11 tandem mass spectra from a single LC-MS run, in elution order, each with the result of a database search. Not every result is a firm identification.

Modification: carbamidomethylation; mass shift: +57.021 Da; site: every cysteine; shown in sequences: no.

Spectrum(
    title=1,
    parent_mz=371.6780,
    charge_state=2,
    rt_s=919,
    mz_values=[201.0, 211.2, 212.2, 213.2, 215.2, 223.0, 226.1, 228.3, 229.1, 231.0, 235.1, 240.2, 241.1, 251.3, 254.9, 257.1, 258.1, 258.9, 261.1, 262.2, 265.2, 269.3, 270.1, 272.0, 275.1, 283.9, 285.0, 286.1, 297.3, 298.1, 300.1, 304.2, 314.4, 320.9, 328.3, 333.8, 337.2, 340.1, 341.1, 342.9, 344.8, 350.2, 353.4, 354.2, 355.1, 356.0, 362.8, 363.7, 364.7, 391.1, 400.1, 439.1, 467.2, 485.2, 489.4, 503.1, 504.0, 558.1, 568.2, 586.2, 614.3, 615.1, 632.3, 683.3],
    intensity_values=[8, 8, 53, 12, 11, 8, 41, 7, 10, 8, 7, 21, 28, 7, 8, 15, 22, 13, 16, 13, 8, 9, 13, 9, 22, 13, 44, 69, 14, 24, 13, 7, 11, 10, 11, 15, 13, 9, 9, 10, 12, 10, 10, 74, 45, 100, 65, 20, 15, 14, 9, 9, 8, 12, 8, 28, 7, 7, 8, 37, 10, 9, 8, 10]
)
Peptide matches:
  THDNGAK, tentative, 45%
  something else, tentative, 55%
Neutral mass: 741.341 Da
Peak identities:
  275.1 y3
  354.2 b3
  201.0 y2-NH3
  211.2 a2
  362.8 prec-H2O++

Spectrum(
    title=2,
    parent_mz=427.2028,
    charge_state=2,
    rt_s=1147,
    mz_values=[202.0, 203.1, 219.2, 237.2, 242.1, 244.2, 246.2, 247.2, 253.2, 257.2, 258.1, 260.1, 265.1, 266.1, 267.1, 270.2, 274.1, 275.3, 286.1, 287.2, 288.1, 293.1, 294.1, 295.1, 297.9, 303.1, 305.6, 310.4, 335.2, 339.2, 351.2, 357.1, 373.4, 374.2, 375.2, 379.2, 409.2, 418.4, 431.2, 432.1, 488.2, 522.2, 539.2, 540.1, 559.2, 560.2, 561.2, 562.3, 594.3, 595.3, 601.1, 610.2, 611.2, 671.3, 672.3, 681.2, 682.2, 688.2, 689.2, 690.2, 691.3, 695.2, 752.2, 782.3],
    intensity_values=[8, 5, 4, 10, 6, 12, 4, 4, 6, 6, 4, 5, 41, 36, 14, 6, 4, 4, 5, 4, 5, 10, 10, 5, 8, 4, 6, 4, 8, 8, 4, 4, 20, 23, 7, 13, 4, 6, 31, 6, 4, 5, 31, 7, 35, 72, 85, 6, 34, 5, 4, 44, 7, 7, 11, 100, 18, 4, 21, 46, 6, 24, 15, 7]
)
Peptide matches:
  TAAACGFR, fair, 75%
  something else, speculative, 25%
Neutral mass: 852.391 Da
Peak identities:
  379.2 y3
  539.2 y4
  610.2 y5
  681.2 y6
  752.2 y7
  244.2 b3
  522.2 y4-NH3
  540.1 y4 isotope
  611.2 y5 isotope
  682.2 y6 isotope

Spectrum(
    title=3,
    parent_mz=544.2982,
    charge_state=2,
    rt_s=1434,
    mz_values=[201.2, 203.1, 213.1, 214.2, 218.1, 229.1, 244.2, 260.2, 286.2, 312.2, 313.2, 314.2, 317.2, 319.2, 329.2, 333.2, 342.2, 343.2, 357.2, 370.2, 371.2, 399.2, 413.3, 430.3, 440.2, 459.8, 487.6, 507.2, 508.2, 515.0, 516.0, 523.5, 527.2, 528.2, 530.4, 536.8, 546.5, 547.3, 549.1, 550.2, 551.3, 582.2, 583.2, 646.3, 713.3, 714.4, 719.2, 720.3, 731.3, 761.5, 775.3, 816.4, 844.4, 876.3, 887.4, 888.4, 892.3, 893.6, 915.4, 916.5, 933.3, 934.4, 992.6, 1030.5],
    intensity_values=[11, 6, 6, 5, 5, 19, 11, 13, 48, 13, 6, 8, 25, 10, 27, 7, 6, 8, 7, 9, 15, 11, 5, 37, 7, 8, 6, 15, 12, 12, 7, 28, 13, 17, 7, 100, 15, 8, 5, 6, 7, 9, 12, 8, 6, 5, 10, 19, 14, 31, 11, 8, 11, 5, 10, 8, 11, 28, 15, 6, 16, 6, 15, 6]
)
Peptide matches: none found
Neutral mass: 1086.582 Da

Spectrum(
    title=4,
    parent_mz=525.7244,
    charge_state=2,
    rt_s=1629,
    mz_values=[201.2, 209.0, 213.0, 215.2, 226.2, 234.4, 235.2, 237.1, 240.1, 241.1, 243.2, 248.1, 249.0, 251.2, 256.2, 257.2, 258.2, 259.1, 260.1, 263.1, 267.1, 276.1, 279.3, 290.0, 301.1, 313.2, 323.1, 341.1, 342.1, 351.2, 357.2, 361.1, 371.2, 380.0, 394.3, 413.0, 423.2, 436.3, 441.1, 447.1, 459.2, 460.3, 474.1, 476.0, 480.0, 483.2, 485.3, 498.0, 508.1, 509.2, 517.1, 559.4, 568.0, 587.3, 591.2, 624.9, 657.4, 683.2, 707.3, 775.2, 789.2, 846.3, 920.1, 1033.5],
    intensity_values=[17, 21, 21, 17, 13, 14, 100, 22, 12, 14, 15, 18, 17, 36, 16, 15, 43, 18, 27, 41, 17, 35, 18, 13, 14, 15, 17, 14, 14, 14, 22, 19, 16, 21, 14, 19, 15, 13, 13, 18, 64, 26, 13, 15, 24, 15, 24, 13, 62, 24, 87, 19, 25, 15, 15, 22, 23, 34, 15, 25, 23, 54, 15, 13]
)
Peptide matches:
  GFYDYEEK, tentative, 45%
  something else, tentative, 55%
Neutral mass: 1049.434 Da
Peak identities:
  276.1 y2
  683.2 y5
  342.1 y5++
  846.3 y6
  483.2 b4
  775.2 b6
  517.1 prec-H2O++

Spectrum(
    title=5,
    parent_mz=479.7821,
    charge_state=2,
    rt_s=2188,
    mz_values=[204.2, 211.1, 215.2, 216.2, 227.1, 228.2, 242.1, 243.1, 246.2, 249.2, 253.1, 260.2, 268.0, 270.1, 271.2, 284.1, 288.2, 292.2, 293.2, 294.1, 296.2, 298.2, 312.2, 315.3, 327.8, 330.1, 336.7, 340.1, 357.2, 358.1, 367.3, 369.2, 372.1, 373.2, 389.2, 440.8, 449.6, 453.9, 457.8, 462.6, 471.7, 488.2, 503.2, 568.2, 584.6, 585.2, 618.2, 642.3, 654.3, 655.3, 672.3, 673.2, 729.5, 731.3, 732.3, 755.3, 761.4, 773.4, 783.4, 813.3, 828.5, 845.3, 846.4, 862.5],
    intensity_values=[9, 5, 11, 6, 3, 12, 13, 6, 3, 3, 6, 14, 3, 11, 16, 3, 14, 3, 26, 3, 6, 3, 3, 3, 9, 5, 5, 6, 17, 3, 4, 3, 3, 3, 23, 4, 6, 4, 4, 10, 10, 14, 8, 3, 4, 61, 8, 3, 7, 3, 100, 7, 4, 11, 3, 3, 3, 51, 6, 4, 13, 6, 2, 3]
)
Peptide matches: unknown
Neutral mass: 957.550 Da

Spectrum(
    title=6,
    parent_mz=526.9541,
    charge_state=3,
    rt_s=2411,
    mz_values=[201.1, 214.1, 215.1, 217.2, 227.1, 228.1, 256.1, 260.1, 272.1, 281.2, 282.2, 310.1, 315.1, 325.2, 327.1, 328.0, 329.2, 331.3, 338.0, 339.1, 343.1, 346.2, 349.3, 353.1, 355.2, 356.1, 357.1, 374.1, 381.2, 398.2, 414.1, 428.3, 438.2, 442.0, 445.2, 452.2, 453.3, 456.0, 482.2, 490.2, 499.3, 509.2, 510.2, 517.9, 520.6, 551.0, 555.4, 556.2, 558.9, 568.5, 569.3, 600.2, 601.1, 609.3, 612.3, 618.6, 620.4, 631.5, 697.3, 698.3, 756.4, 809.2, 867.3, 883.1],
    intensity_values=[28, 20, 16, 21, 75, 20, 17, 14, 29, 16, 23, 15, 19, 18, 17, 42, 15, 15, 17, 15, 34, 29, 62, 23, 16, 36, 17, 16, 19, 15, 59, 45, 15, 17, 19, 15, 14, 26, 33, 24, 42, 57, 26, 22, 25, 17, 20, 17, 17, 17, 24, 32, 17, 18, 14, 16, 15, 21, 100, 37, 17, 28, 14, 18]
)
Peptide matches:
  TGSPTRGGRPGTHAVK, speculative, 30%
  something else, fair, 70%
Neutral mass: 1577.840 Da
Peak identities:
  555.4 y5
  612.3 y6
  490.2 y10++
  568.5 y11++
  343.1 b4
  600.2 b6
  325.2 b4-H2O
  601.1 b6 isotope

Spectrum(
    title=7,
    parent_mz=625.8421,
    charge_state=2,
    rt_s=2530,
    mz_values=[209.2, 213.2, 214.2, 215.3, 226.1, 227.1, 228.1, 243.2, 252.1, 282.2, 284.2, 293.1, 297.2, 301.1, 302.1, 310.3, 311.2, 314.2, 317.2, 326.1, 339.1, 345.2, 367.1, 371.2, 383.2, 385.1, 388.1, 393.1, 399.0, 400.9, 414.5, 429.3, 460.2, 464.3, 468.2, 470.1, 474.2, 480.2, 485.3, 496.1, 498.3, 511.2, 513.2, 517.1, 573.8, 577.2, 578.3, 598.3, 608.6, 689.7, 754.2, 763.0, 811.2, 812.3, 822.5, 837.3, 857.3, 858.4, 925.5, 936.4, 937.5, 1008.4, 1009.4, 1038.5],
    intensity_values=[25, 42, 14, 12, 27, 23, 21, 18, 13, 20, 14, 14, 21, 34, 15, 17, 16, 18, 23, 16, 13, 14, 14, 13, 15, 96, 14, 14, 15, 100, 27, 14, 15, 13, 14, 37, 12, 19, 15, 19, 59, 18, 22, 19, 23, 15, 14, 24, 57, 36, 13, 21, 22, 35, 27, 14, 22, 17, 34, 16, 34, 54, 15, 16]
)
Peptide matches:
  NKADMLLAFAR at M+1, speculative, 35%
  something else, fair, 65%
Neutral mass: 1249.670 Da (M+1 peak)
Peak identities:
  393.1 y3
  464.3 y4
  577.2 y5
  936.4 y8
  243.2 b2
  314.2 b3
  429.3 b4
  857.3 b8
  226.1 b2-NH3
  297.2 b3-NH3

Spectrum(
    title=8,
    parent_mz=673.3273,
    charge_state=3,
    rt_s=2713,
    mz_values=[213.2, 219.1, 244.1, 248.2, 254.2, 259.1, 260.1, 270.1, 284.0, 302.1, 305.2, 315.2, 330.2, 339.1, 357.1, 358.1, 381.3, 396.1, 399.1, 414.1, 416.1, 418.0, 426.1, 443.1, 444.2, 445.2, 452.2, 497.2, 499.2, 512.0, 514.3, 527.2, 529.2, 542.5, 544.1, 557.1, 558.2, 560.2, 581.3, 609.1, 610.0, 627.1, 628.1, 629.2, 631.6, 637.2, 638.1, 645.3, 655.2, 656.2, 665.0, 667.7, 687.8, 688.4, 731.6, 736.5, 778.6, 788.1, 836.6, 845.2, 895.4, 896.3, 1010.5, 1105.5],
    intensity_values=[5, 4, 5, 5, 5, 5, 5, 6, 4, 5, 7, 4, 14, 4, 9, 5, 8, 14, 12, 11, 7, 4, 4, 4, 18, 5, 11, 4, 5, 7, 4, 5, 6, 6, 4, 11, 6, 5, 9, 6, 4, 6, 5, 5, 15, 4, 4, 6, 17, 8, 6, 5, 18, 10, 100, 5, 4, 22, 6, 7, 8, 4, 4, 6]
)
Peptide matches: no confident match
Neutral mass: 2016.960 Da

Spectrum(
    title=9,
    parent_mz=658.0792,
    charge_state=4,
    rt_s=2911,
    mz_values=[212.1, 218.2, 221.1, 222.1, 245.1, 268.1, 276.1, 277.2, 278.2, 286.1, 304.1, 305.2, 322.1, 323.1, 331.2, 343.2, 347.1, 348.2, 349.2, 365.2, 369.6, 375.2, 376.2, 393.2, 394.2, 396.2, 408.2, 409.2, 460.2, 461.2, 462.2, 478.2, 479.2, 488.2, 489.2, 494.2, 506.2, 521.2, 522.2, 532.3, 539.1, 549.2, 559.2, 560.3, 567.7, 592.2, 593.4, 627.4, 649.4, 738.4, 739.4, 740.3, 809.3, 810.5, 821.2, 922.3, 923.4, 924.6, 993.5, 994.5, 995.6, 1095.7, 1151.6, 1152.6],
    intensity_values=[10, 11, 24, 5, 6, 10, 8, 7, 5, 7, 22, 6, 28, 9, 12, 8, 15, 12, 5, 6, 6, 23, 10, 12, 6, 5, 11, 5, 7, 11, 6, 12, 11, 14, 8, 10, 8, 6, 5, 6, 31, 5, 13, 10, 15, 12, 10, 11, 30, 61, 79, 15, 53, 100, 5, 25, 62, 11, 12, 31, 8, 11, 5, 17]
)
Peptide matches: unassigned
Neutral mass: 2628.288 Da

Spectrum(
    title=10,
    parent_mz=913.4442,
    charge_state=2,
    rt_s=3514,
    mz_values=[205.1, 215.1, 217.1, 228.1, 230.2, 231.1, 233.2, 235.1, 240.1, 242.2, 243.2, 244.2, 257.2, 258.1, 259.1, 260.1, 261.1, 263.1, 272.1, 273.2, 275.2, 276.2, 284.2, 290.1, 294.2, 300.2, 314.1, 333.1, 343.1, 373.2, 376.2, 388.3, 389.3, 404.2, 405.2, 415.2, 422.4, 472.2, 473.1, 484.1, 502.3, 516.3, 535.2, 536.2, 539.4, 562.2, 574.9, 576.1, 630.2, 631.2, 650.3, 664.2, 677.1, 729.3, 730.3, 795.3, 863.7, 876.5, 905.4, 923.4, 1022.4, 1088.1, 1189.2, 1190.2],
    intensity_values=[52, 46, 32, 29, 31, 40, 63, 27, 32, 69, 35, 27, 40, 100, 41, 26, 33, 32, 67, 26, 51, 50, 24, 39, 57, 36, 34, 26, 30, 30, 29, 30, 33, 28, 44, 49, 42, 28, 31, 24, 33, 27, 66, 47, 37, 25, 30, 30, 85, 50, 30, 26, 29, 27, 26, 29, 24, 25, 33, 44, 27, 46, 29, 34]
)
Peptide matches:
  TPTDFDQVQMQIQFK, good, 90%
Mass error: +1.2 ppm | Protein match: Biofilm matrix protein TasA (tasA, A0A0D1KZS5) | Organism: Bacillus subtilis | Neutral mass: 1824.874 Da
Peak identities:
  294.2 y2
  422.4 y3
  535.2 y4
  300.2 b3
  415.2 b4
  562.2 b5
  404.2 y3-H2O
  272.1 a3
  876.5 a8

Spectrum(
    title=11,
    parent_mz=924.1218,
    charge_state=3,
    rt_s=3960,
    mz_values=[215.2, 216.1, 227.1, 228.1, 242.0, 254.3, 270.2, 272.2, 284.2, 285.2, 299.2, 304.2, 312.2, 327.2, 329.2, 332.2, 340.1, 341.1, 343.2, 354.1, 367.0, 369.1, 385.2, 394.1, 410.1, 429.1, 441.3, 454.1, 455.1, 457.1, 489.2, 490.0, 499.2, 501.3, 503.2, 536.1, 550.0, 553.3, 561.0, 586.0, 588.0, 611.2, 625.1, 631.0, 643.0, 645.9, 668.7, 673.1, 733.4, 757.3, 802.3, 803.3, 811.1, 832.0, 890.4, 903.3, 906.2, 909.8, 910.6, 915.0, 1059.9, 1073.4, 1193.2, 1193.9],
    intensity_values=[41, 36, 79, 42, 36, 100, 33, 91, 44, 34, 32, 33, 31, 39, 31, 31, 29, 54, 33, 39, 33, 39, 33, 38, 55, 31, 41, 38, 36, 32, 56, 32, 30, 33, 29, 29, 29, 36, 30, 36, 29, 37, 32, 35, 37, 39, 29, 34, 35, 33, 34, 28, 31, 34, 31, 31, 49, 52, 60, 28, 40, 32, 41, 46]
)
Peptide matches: no confident match
Neutral mass: 2769.344 Da

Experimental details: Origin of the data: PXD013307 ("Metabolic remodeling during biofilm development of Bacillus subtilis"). Sample source (organism): Bacillus subtilis subsp. subtilis NCIB 3610 = ATCC 6051 = DSM 10. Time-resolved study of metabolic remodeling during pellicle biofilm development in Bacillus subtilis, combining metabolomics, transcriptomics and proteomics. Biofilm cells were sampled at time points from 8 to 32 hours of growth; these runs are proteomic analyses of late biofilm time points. Recorded for this sample: strain: NCIB 3610; material: pellicle biofilm cells; time: 32 h. Protease for the digest: trypsin. Fragmentation was done with HCD. Fragment m/z values are accurate only to about 0.5.